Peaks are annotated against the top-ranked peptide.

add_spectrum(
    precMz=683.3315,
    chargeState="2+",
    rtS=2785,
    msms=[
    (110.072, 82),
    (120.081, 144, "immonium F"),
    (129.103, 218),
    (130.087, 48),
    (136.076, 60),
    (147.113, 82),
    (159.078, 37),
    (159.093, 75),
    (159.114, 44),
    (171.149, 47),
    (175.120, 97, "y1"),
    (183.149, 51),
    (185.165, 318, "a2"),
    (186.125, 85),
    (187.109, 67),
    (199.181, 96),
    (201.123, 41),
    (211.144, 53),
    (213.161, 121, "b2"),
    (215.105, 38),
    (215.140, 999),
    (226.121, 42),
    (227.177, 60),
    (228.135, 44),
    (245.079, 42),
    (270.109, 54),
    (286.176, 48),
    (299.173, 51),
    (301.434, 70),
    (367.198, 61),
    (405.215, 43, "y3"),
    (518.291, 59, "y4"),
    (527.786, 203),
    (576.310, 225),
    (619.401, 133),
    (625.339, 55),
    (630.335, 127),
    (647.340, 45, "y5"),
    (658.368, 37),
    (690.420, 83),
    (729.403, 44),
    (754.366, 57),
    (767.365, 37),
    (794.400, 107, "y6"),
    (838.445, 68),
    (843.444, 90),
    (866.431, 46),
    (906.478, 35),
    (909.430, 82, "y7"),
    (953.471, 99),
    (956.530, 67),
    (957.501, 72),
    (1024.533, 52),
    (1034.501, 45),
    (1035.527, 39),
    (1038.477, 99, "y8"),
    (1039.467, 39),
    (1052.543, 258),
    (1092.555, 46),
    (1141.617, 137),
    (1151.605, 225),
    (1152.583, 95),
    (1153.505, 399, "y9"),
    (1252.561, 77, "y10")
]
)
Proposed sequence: IVDEDFELTER
Reliability: 99%
Other contenders: none
Calculated mass: 1364.6460 Da
Cleavages seen: 9 of 10
Protein: Myosin light chain kinase, smooth muscle (mylkb, E7FDK2)
Residues: 613-623
Precursor neutral mass: 1364.648 Da

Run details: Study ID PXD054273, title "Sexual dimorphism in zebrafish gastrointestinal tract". Sample from Danio rerio. The sample: material: gastrointestinal tract. The proteins had been digested by trypsin. The mass spectrometer used was Q Exactive HF, with HCD as the fragmentation method.